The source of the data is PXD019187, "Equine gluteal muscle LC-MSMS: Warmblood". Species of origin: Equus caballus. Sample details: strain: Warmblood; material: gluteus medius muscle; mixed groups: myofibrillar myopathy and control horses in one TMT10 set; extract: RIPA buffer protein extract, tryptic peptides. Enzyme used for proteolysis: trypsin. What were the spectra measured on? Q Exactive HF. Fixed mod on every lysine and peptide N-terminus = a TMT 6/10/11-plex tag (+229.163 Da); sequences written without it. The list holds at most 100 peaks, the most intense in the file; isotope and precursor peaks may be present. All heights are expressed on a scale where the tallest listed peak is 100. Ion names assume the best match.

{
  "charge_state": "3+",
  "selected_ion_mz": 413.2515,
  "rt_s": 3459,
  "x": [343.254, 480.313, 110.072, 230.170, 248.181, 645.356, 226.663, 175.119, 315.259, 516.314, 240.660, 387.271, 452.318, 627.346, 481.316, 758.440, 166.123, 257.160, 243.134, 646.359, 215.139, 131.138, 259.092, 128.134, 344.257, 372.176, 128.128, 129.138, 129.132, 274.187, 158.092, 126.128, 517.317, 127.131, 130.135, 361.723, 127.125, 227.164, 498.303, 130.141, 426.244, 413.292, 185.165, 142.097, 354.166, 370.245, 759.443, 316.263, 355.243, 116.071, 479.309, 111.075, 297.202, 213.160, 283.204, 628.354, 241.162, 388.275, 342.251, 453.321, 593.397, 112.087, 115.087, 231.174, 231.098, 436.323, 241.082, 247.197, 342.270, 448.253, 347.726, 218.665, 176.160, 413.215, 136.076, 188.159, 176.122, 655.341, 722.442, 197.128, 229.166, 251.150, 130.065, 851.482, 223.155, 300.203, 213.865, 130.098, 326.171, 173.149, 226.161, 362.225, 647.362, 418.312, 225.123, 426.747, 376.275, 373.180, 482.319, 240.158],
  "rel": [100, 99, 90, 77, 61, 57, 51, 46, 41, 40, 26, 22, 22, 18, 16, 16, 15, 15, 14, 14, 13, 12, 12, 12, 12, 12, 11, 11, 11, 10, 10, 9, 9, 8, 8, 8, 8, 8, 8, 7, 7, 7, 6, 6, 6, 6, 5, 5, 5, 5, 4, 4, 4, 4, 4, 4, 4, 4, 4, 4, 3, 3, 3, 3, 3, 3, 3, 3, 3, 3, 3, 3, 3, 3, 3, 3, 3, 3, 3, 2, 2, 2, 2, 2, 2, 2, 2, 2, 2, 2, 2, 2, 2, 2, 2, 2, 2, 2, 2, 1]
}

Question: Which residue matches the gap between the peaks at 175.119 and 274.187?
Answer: Gap: 99.068 | Match: valine (V) | Residue mass: 99.068

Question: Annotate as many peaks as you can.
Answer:
  175.119 y1
  274.187 y2
  387.271 y3
  516.314 y4
  645.356 y5
  758.440 y6
  448.253 y7^2
  343.254 b1
  480.313 b2
  240.660 b2^2
  593.397 b3
  297.202 b3^2
  722.442 b4
  361.723 b4^2
  851.482 b5
  426.244 b5^2
  158.092 y1-NH3
  257.160 y2-NH3
  370.245 y3-NH3
  498.303 y4-H2O
  627.346 y5-H2O
  315.259 a1
  452.318 a2
  185.165 internal LV-CO
  213.160 internal LV
  215.139 internal LE-CO
  223.155 internal HL-CO
  225.123 internal LE-H2O
  231.098 internal EE-CO
  241.082 internal EE-H2O
  243.134 internal LE
  251.150 internal HL
  259.092 internal EE
  354.166 internal LEE-H2O
  372.176 internal LEE
  110.072 H immonium
  112.087 R-NH3 immonium
  230.170 intact tag
  126.128 reporter ion
  127.125 reporter ion
  127.131 reporter ion
  128.128 reporter ion
  128.134 reporter ion
  129.132 reporter ion
  129.138 reporter ion
  130.135 reporter ion
  130.141 reporter ion
  131.138 reporter ion
  111.075 H immonium isotope
  176.122 y1 isotope
  231.174 intact tag isotope
  241.162 b2^2 isotope
  316.263 a1 isotope
  344.257 b1 isotope
  362.225 b4^2 isotope
  373.180 internal LEE isotope
  388.275 y3 isotope
  426.747 b5^2 isotope
  453.321 a2 isotope
  481.316 b2 isotope
  482.319 b2 2nd isotope
  517.317 y4 isotope
  628.354 y5-H2O isotope
  646.359 y5 isotope
  647.362 y5 2nd isotope
  759.443 y6 isotope

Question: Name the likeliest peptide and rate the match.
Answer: {"IHLEELVR": "confident, 99%"}

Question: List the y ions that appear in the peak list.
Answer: y1, y2, y3, y4, y5, y6 and y7.

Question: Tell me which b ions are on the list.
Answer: b1, b2, b3, b4 and b5.